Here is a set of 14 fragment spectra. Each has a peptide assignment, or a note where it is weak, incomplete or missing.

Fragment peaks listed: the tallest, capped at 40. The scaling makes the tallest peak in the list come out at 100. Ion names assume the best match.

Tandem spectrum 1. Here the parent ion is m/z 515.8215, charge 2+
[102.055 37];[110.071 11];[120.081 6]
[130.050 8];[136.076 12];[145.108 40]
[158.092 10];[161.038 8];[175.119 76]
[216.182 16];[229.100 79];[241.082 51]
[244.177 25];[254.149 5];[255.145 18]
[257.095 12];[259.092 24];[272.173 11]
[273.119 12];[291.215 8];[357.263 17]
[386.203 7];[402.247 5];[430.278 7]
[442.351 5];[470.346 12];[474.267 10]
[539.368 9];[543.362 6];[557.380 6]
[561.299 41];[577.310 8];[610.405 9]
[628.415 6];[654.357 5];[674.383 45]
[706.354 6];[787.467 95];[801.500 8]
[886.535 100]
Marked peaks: y1 = 175.119, y4 = 474.267, y5 = 561.299, y6 = 674.383, y7 = 787.467, b1 = 244.177, b2 = 357.263, b3 = 470.346, b4 = 557.380, b5 = 628.415, y1-NH3 = 158.092, y2-NH3 = 273.119, y3-NH3 = 386.203, b4-H2O = 539.368, b5-H2O = 610.405, a1 = 216.182, a3 = 442.351, tag ion = 145.108
Peptide matches:
- (+144.10)-VLLSALDR | high
Formula: C43[13C]3H83N12[15N]O13 | Precursor error: -1.9 ppm | Intensity explained: 50% | Bond coverage: 6 of 7

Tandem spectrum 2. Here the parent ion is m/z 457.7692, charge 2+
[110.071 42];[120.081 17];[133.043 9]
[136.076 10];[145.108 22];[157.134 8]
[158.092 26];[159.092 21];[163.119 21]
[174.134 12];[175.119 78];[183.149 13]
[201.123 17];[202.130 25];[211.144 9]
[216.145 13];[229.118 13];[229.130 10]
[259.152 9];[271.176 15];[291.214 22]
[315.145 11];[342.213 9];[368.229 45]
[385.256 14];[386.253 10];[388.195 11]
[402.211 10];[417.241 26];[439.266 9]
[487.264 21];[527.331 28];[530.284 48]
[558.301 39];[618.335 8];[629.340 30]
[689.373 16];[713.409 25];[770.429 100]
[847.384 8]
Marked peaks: y1 = 175.119, y3 = 385.256, y5 = 527.331, y6 = 713.409, b1 = 202.130, b4 = 530.284, y1-NH3 = 158.092, y2-NH3 = 271.176, y3-NH3 = 368.229, y4-NH3 = 439.266, a1 = 174.134, imm(W) = 159.092, tag ion = 145.108
Peptide matches:
- (+144.10)-GWAAPIR | fairly high
Formula: C40[13C]3H67N12[15N]O9 | Precursor error: -1.9 ppm | Intensity explained: 42% | Bond coverage: 4 of 6

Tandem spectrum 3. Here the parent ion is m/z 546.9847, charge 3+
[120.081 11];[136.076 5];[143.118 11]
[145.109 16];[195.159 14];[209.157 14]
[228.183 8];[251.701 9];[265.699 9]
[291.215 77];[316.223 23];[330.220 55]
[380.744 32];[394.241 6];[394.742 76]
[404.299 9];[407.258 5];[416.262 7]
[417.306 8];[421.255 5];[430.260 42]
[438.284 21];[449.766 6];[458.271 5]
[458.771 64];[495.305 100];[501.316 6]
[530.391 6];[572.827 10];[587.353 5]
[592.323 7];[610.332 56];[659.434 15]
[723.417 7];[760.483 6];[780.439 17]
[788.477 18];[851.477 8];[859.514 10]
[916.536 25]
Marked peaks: y1 = 291.215, y2 = 438.284, y3 = 495.305, y4 = 610.332, y5 = 723.417, y6 = 780.439, y7 = 851.477, b1 = 417.306, b1 2+ = 209.157, b2 = 530.391, b2 2+ = 265.699, b3 = 659.434, b3 2+ = 330.220, b4 = 788.477, b4 2+ = 394.742, b5 = 859.514, b5 2+ = 430.260, b6 = 916.536, b6 2+ = 458.771, b8 2+ = 572.827, y2-NH3 = 421.255, y4-H2O = 592.323, b6-H2O 2+ = 449.766, a4 = 760.483, imm(F) = 120.081, tag ion = 145.109
Peptide matches:
- (+144.10)-K(+144.10)LEEAGLDGFK(+144.10) | high
Formula: C66[13C]9H123N16[15N]3O21 | Precursor error: -1.9 ppm | Intensity explained: 83% | Bond coverage: 10 of 10

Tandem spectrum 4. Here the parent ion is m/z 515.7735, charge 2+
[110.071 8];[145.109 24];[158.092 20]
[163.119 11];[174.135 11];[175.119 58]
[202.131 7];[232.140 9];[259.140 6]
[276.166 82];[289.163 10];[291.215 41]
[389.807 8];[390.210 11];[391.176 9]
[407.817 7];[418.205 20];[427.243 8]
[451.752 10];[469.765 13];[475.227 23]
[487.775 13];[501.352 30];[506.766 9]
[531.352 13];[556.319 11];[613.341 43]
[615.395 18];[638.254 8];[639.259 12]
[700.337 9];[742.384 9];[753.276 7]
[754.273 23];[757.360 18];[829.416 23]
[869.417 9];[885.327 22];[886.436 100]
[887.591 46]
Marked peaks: y1 = 175.119, y5 = 556.319, y6 = 613.341, y7 = 742.384, y8 = 829.416, b1 = 202.131, b2 = 289.163, b3 = 418.205, b4 = 475.227, b6 = 700.337, b7 = 757.360, y1-NH3 = 158.092, a1 = 174.135, a3 = 390.210, p-H2O 2+ = 506.766, tag ion = 145.109
Peptide matches:
- (+144.10)-GSEGPQGVR | high
Formula: C39[13C]3H71N14[15N]O15 | Precursor error: -0.1 ppm | Intensity explained: 37% | Bond coverage: 7 of 8

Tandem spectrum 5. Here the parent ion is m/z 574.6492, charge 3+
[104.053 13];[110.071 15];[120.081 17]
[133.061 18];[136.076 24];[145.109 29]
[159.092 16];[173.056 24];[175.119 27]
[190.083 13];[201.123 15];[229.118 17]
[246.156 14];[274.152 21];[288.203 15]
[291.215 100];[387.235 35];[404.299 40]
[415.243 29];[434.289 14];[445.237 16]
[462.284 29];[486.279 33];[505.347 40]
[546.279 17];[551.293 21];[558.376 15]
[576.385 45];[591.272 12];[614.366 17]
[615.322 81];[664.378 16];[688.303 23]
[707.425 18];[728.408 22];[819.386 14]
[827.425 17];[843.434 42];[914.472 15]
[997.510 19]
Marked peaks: y1 = 291.215, y2 = 404.299, y3 = 505.347, y4 = 576.385, y5 = 707.425, b3 = 415.243, b4 = 486.279, b5 = 615.322, b6 = 728.408, b7 = 843.434, b8 = 914.472, y4-H2O = 558.376, b9-H2O = 997.510, internal LD-CO = 201.123, internal LD = 229.118, imm(M) = 104.053, tag ion = 145.109
Peptide matches:
- (+144.10)-AAQAELDATMATLK(+144.10) | high
Formula: C68[13C]6H128N18[15N]2O24S | Precursor error: -0.9 ppm | Intensity explained: 57% | Bond coverage: 11 of 13

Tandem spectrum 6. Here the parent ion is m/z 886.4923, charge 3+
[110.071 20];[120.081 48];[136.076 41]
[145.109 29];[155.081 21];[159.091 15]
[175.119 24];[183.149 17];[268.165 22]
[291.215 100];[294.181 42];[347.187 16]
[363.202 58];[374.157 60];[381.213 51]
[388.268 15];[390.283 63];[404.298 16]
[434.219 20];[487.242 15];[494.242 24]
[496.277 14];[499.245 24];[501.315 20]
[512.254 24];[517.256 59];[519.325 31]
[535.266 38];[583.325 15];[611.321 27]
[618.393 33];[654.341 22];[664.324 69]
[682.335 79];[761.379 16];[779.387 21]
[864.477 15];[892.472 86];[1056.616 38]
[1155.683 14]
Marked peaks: y1 = 291.215, y2 = 390.283, y3 = 519.325, y4 = 618.393, y9 = 1056.616, y10 = 1155.683, b2 = 347.187, b3 = 434.219, b4 = 535.266, b5 = 682.335, b6 = 779.387, b7 = 892.472, y3-H2O = 501.315, b4-H2O = 517.256, b5-H2O = 664.324, b6-H2O = 761.379, a5 = 654.341, a7 = 864.477, internal PG = 155.081, internal PGL = 268.165, internal PPV = 294.181, internal PPVS = 381.213, internal PGLVE = 496.277, internal PPVSM = 512.254, internal PPVSMV = 611.321, imm(F) = 120.081, tag ion = 145.109
Peptide matches:
- (+144.10)-AMSTFPIPPVSMVVGNPGLVEVK(+144.10) | high
Formula: C116[13C]6H201N27[15N]2O32S2 | Precursor error: -0.9 ppm | Intensity explained: 75% | Bond coverage: 12 of 22

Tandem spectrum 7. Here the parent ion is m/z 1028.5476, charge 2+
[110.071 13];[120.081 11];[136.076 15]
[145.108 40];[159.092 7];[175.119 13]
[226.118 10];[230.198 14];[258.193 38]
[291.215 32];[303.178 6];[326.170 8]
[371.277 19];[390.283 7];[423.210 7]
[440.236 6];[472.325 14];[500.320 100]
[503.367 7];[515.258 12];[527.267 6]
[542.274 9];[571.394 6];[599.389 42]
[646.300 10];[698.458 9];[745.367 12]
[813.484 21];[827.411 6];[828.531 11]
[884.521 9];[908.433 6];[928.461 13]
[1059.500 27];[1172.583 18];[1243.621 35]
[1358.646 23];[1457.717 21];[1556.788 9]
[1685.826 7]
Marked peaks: y1 = 175.119, y2 = 303.178, y3 = 440.236, y4 = 527.267, y7 = 827.411, y8 = 928.461, y9 = 1059.500, y10 = 1172.583, y11 = 1243.621, y12 = 1358.646, y13 = 1457.717, y14 = 1556.788, y15 = 1685.826, b1 = 258.193, b2 = 371.277, b3 = 500.320, b4 = 599.389, b5 = 698.458, b6 = 813.484, b7 = 884.521, y3-NH3 = 423.210, a1 = 230.198, a3 = 472.325, a4 = 571.394, imm(H) = 110.071, tag ion = 145.108
Peptide matches:
- (+144.10)-IIEVVDAIMTTAQSHQR | high
Formula: C85[13C]3H150N25[15N]O28S | Precursor error: -4.8 ppm | Intensity explained: 77% | Bond coverage: 14 of 16

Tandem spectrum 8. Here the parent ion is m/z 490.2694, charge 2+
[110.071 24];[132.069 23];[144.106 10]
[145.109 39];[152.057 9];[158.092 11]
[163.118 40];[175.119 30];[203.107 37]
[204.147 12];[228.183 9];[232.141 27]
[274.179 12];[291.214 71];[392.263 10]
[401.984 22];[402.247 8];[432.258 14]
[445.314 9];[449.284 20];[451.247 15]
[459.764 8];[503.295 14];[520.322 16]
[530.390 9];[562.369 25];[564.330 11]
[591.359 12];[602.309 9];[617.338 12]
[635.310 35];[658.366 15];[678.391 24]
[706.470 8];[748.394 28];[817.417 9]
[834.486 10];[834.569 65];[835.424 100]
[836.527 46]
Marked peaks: y1 = 175.119, y6 = 635.310, y7 = 748.394, b1 = 232.141, b3 = 432.258, y1-NH3 = 158.092, a1 = 204.147, tag ion = 145.109
Peptide matches:
- (+144.10)-SISQTGSR | low
- (+144.10)-SLSNSTAR | low
More than one sequence is compatible with the scan.

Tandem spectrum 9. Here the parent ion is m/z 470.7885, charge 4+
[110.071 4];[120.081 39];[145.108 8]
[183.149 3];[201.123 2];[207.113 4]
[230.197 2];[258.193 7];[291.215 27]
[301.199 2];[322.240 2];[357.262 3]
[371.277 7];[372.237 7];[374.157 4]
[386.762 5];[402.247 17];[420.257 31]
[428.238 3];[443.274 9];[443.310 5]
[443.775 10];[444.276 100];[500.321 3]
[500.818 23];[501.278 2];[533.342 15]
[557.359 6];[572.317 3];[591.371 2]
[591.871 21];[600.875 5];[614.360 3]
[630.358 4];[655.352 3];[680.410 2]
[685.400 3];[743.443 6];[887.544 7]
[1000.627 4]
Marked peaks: y1 = 291.215, y2 = 420.257, y3 = 533.342, y4 = 680.410, b1 = 258.193, b2 = 371.277, b3 2+ = 322.240, b4 2+ = 386.762, b5 = 887.544, b5 2+ = 444.276, b6 = 1000.627, b6 2+ = 500.818, b7 2+ = 557.359, b8 2+ = 600.875, y2-H2O = 402.247, b8-H2O 2+ = 591.871, a1 = 230.197, internal LS = 201.123, internal LK(+144.10)ED = 630.358, imm(F) = 120.081, tag ion = 145.108
Peptide matches:
- (+144.10)-ILK(+144.10)EDILSFLEK(+144.10) | fairly high
Formula: C80[13C]9H150N17[15N]3O23 | Precursor error: -7.8 ppm | Intensity explained: 81% | Bond coverage: 11 of 11

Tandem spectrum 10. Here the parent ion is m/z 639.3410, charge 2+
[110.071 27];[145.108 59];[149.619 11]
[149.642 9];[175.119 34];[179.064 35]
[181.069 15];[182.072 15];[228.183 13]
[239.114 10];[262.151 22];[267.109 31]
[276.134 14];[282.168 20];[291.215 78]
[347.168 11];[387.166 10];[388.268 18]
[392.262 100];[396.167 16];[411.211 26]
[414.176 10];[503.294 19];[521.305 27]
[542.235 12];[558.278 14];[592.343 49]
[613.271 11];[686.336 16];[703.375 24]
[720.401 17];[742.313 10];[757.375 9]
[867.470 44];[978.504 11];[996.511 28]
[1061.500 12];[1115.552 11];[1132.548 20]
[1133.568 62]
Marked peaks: y1 = 291.215, y2 = 392.262, y3 = 521.305, y4 = 592.343, y5 = 720.401, y6 = 867.470, y7 = 996.511, b1 = 282.168, b2 = 411.211, b3 = 558.278, b4 = 686.336, b5 = 757.375, y3-H2O = 503.294, y5-NH3 = 703.375, y7-H2O = 978.504, internal FQ = 276.134, imm(H) = 110.071, tag ion = 145.108
Peptide matches:
- (+144.10)-HEFQAETK(+144.10) | high
Formula: C51[13C]6H88N14[15N]2O17 | Precursor error: +1.5 ppm | Intensity explained: 59% | Bond coverage: 7 of 7

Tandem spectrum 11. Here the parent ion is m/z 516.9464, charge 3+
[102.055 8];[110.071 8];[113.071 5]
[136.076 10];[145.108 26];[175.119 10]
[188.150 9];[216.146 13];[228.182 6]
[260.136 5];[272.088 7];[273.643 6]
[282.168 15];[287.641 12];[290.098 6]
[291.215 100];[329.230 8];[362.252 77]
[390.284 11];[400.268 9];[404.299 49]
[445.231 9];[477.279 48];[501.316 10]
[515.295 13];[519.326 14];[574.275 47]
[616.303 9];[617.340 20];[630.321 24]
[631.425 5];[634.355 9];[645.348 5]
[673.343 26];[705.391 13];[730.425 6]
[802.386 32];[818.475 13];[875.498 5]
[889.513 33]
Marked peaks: y1 = 291.215, y2 = 404.299, y3 = 519.326, b1 = 282.168, b2 = 445.231, b3 = 574.275, b3 2+ = 287.641, y3-H2O = 501.316, imm(E) = 102.055, imm(H) = 110.071, imm(Y) = 136.076, tag ion = 145.108
Peptide matches:
- (+144.10)-HYEISQQDIK(+144.10) | high
Formula: C63[13C]6H109N17[15N]2O21 | Precursor error: -0.9 ppm | Intensity explained: 42% | Bond coverage: 6 of 9

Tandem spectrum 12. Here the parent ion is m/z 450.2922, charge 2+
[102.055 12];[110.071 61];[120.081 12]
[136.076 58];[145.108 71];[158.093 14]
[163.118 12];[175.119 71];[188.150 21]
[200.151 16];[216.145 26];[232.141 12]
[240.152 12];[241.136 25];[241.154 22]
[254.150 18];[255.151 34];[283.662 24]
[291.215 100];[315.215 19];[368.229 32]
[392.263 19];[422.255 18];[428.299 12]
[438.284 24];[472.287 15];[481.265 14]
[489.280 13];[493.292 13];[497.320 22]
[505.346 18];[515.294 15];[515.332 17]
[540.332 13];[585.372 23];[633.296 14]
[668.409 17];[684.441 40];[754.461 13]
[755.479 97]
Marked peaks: y1 = 175.119, y4 = 472.287, y5 = 585.372, y6 = 684.441, b1 = 216.145, b2 = 315.215, b3 = 428.299, b4 = 515.332, y1-NH3 = 158.093, y3-NH3 = 368.229, b4-H2O = 497.320, a1 = 188.150, tag ion = 145.108
Peptide matches:
- (+144.10)-AVLSPIR | high
Formula: C38[13C]3H74N11[15N]O10 | Precursor error: -2.6 ppm | Intensity explained: 35% | Bond coverage: 5 of 6

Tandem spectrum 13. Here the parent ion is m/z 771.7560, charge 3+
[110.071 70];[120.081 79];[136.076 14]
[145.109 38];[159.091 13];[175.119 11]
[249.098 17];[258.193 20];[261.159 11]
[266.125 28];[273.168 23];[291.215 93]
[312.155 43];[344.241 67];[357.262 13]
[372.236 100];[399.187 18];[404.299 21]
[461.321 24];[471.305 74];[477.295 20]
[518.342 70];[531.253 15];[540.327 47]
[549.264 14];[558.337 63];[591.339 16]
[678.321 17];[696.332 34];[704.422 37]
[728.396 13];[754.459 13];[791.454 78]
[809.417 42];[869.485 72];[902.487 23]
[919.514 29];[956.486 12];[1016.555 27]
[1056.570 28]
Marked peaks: y1 = 291.215, y2 = 404.299, y3 = 461.321, y4 = 518.342, y5 = 704.422, y6 = 791.454, y7 = 919.514, y8 = 1056.570, b2 = 273.168, b3 = 372.236, b4 = 471.305, b5 = 558.337, b7 = 754.459, b8 = 869.485, b9 = 1016.555, y7-NH3 = 902.487, b5-H2O = 540.327, a3 = 344.241, internal FL = 261.159, internal QH = 266.125, internal PVD = 312.155, internal SPVD = 399.187, imm(H) = 110.071, imm(F) = 120.081, imm(W) = 159.091, tag ion = 145.109
Peptide matches:
- (+144.10)-AGVVSPVDFLQHQSWGGIK(+144.10) | high
Formula: C101[13C]6H165N27[15N]2O28 | Precursor error: -2.6 ppm | Intensity explained: 82% | Bond coverage: 15 of 18

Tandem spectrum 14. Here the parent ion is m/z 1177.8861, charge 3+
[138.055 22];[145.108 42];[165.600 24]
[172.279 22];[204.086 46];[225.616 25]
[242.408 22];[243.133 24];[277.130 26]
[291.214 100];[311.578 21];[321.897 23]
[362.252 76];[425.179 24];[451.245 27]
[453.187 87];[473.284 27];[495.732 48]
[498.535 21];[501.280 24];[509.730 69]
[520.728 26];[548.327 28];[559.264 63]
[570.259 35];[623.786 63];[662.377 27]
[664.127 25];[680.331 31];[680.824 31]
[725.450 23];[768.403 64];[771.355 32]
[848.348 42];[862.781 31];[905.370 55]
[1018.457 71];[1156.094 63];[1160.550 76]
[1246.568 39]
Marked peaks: y1 = 291.214, y2 = 362.252, y5 = 768.403, b3 = 570.259, b5 = 848.348, b6 = 905.370, b6 2+ = 453.187, b7 = 1018.457, b7 2+ = 509.730, b8 2+ = 559.264, b9 = 1246.568, b9 2+ = 623.786, b10 2+ = 680.331, y3-H2O = 473.284, internal EL = 243.133, tag ion = 145.108
Peptide matches:
- (+144.10)-C(+57.02)HQYDGLVELATIC(+57.02)ALC(+57.02)NDSALDYNEAK(+144.10) | fairly high
Formula: C144[13C]6H235N39[15N]2O51S3 | Precursor error: +0.1 ppm | Intensity explained: 55% | Bond coverage: 10 of 27

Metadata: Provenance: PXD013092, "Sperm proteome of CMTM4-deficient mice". The analysed material came from Mus musculus. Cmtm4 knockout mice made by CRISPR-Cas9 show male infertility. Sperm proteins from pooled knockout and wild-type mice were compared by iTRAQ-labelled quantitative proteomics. The sample: material: sperm; itraq mix: Cmtm4 knockout and wild type. For digestion, trypsin was used. The data come from Q Exactive.